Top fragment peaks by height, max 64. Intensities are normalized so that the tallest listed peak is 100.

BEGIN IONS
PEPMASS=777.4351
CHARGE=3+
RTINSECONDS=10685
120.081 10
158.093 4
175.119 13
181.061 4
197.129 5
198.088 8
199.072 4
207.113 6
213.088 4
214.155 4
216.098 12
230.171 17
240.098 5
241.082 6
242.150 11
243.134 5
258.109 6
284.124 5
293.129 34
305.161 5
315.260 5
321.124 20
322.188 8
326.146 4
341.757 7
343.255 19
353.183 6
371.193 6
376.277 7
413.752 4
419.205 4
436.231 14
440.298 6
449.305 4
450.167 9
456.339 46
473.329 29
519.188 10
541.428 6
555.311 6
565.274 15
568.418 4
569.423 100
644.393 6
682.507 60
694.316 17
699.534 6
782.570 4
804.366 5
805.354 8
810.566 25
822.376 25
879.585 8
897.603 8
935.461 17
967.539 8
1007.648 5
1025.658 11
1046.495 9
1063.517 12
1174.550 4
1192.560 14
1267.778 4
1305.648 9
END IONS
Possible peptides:
1. [TMT6plex]-LLLLQSQLEQLQEENFR (99%)
Formula: C101[13C]4H173N26[15N]O32
Theoretical neutral mass: 2329.2845 Da
Precursor mass error: -0.4 ppm
Share of listed intensity explained: 75%
Protein match: Protein Hook homolog 2 (HOOK2, Q96ED9)
Protein's organism: Homo sapiens
Precursor neutral mass: 2329.283 Da
Annotation:
120.081 immonium F
158.093 y1-NH3
175.119 y1
198.088 QS-H2O internal
214.155 LQ-CO internal
216.098 QS internal
230.171 intact tag
240.098 EQ-H2O internal
242.150 LQ internal
243.134 LE internal
258.109 EQ internal
305.161 y2-NH3
315.260 a1
322.188 y2
343.255 b1
353.183 QLE-H2O internal
371.193 QLE internal
419.205 y3-NH3
436.231 y3
456.339 b2
541.428 a3
565.274 y4
569.423 b3
682.507 b4
694.316 y5
782.570 a5
804.366 y6-H2O
805.354 y6-NH3
810.566 b5
822.376 y6
879.585 b6-H2O
897.603 b6
935.461 y7
1007.648 b7-H2O
1025.658 b7
1046.495 y8-NH3
1063.517 y8
1174.550 y9-H2O
1192.560 y9
1267.778 b9
1305.648 y10

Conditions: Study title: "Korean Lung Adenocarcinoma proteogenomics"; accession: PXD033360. Organism of origin: Homo sapiens. Experimental condition: material: lung tissue; clinical group: never-smoker lung adenocarcinoma without EGFR or ALK alteration; extract: tryptic peptides, high-pH reversed-phase fraction, global proteome; fraction: 22. Proteins were cut into peptides with trypsin. Acquired on Q Exactive with HCD.